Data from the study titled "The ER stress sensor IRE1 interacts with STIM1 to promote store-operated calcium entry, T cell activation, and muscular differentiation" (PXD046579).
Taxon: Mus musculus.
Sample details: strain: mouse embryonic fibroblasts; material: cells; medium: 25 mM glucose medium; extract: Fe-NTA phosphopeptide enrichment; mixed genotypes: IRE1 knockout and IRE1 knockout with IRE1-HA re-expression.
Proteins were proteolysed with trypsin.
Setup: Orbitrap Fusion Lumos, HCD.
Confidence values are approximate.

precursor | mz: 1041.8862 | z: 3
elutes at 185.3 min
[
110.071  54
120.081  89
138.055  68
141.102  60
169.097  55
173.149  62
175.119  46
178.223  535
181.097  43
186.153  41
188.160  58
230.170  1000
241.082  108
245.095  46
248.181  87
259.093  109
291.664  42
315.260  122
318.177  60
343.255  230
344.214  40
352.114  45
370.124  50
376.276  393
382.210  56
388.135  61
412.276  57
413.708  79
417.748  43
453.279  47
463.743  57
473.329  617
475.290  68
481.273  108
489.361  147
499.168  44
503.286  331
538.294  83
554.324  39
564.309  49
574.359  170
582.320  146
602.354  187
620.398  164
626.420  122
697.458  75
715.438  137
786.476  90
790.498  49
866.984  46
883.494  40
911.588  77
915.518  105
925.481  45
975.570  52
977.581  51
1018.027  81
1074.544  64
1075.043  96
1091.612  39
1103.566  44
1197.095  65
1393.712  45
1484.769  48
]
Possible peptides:
  (+229.16)-LC(+57.02)VIAEC(+57.02)GELK(+229.16)EGDDWGIFPK(+229.16) | 99%
Molecular formula: C132[13C]12H226N29[15N]3O40S2; Precursor mass error: -0.7 ppm; Intensity explained: 54%; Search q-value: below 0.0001; From protein: Peptidyl-prolyl cis-trans isomerase D (Ppid, Q9CR16); Organism: Mus musculus; Measured neutral mass: 3122.637 Da; Order not fixed by the main ion series: C7-D14, G17-I18
Fragment assignments:
* 120.081 = immonium F
* 230.170 = intact tag
* 315.260 = a1
* 343.255 = b1
* 376.276 = y1
* 473.329 = y2
* 475.290 = a2
* 503.286 = b2
* 574.359 = a3
* 602.354 = b3
* 620.398 = y3
* 715.438 = b4
* 786.476 = b5
* 790.498 = y5
* 915.518 = b6
* 1074.544 = b15 2+
* 1075.043 = b15 2+ isotope
* 1091.612 = y7